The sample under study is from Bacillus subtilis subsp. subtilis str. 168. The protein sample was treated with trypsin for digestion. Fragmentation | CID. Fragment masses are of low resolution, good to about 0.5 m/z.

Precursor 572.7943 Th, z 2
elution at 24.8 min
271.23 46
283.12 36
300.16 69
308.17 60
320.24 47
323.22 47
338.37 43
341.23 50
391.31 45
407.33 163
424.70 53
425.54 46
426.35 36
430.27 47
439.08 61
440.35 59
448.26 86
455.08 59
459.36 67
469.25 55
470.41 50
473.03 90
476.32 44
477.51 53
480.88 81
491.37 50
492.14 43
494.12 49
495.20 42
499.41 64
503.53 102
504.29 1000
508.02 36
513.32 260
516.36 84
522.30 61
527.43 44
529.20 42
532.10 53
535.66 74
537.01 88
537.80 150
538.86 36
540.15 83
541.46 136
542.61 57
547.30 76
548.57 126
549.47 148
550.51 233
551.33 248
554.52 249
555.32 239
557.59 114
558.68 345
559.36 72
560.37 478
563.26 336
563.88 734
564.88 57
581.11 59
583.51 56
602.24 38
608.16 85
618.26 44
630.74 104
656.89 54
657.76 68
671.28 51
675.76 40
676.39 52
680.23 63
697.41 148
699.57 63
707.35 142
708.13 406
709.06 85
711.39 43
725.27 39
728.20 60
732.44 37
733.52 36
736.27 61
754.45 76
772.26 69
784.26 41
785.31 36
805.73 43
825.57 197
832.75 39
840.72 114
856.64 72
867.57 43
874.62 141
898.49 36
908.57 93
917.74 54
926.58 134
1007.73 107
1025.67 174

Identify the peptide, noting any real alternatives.
1. VGNPTVEGATVT (confidence 0.99)

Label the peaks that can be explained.
271.23 b(3), 320.24 y(3), 391.31 y(4), 448.26 y(5), 550.51 b(6)-18, 551.33 b(6)-17, 559.36 y(6)-18, 563.88 parent-18(2+), 676.39 y(7), 697.41 b(7), 754.45 b(8), 825.57 b(9), 856.64 y(9)-18, 874.62 y(9), 908.57 b(10)-18, 926.58 b(10), 1007.73 b(11)-18, 1025.67 b(11)

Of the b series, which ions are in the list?
b3, b7, b8, b9, b10 and b11.

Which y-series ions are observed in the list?
y3, y4, y5, y7 and y9.